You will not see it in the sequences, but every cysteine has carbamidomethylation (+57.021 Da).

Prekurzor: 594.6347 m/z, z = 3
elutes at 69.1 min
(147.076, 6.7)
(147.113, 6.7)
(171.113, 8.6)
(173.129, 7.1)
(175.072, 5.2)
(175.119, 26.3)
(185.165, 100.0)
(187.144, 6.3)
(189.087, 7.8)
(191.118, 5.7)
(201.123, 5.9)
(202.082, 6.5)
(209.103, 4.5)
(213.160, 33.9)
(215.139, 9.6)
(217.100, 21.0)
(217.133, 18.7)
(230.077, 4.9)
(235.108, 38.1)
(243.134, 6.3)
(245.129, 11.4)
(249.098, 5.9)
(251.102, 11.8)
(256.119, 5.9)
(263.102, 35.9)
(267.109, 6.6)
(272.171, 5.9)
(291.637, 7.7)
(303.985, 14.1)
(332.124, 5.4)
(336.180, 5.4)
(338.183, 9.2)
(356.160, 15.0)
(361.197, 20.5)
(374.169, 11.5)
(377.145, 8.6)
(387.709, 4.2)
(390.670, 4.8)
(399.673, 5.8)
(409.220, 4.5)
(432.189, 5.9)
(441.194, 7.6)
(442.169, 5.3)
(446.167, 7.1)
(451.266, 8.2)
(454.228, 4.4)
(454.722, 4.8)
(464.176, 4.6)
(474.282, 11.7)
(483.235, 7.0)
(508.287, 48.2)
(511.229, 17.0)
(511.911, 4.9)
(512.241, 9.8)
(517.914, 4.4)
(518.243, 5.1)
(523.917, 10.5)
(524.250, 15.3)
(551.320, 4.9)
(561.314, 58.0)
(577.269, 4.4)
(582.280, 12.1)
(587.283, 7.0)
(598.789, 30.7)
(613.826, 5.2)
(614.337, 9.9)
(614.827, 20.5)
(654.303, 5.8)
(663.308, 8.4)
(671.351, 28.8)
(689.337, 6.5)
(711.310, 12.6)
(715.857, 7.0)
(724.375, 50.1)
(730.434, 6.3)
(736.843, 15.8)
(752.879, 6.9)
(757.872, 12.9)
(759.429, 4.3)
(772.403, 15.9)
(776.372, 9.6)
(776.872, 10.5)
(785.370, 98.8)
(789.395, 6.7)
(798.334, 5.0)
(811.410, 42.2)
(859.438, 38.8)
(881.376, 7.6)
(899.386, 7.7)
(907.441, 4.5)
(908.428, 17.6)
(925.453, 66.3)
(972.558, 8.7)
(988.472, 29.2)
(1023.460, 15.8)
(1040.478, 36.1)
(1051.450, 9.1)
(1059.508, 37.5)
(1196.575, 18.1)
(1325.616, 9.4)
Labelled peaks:
175.119  y1
185.165  a2
213.160  b2
336.180  y5++
338.183  y2
356.160  int. PFE-H2O
374.169  int. PFE
451.266  y3
508.287  y4
511.229  int. PFEH
523.917  y13+++
524.250  y13+++ isotope
598.789  y10++
654.303  y11-H2O++
663.308  y11++
671.351  y5
711.310  int. PFEHAE
736.843  y12++
772.403  y6
776.372  y13-H2O++
776.872  y13-H2O++ isotope
785.370  y13++
859.438  y7
988.472  y8
1059.508  y9
1196.575  y10
1325.616  y11
Top hit: LVPFEHAESTYGLYR (99%)
Modifications: none; Formula: C83H120N20O24; Matched intensity: 44%; Cleavages seen: 13 of 14; Protein match: 6-phosphogluconolactonase (PGLS, Q2TBQ8); Protein positions: 82-96
Apparently also in the isolation window: FDNSYSLWR (2+), giving b2 263.102, y2 361.197, b3 377.145, b4 464.176, y3 474.282, y4 561.314, y5 724.375, y6 811.410, y7 925.453, y8 1040.478

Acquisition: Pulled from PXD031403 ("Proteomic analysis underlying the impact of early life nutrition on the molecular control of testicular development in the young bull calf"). Biological source: Bos taurus. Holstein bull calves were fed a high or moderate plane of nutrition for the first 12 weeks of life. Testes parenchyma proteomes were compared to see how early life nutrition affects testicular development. Testis tissue homogenized, digested with PreOmics iST kit; label-free DDA on Q Exactive HF-X with M-Class UPLC, C18 column, 85 min gradient. Conditions of this sample: material: testes parenchyma. Digested with trypsin. Tandem mass spectra were obtained by HCD.